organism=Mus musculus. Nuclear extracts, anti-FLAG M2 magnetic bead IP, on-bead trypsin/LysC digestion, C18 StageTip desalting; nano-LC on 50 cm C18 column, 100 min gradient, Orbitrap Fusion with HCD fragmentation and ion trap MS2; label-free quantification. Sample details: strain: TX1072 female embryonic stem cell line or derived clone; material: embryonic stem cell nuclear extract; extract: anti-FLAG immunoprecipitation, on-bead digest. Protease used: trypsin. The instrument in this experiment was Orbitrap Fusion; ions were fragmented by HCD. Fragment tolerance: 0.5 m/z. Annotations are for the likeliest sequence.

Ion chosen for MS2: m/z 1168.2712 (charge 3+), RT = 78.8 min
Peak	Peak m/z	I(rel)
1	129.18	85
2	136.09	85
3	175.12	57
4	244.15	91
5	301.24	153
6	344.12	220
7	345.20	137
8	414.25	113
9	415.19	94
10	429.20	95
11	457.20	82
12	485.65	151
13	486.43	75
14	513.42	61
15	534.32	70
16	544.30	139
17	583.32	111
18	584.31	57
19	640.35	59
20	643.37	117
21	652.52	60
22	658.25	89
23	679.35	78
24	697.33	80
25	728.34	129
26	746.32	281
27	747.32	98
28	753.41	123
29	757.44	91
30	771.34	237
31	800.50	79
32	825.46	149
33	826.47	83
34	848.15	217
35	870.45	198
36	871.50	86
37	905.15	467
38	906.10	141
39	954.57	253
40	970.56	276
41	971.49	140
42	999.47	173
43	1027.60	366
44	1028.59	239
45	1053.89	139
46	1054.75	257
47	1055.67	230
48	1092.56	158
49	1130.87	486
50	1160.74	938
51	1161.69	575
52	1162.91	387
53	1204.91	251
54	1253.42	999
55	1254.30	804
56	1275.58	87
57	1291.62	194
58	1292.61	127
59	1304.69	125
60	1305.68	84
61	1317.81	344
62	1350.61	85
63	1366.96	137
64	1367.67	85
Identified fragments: {"y2+ +PK": 244.15, "y3+ +G": 301.24, "y4+ +L": 414.25, "y9+": 999.47, "y12+ +FGT": 1304.69, "y16++": 905.15, "y17+++ +Y": 658.25, "y21++": 1204.91, "y22++ +P": 1253.42, "y24++ +VK": 1366.96, "y29+++": 1053.89, "y30+++ +D": 1092.56, "y31+++ +D": 1130.87, "b3+ +IDD": 344.12, "b4+ +I": 457.20, "b6+ +AD": 643.37, "b8+ +GA": 771.34, "b9+ +V": 870.45, "b16++": 848.15, "y1-H2O+": 129.18, "y5-NH3+": 544.30, "b8-H2O+": 753.41, "a4+": 429.20, "a10+": 970.56, "imm Y": 136.09, "b9+ 13C": 871.50, "y12+ 13C": 1305.68}
Assignment: IDDIADGAVKPPPNKYPIFFFGTHETAFLGPK
Posterior probability: 90%
Elemental formula: C167H244N38O45; Calculated monoisotopic mass: 3501.7973 Da; Precursor error: -1.6 ppm; Bond coverage: 16 of 31; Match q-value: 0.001; Protein: Hepatoma-derived growth factor-related protein 2 (Hdgfl2, Q3UMU9); Protein positions: 25-56; Species: Mus musculus; Measured neutral mass: 3501.792 Da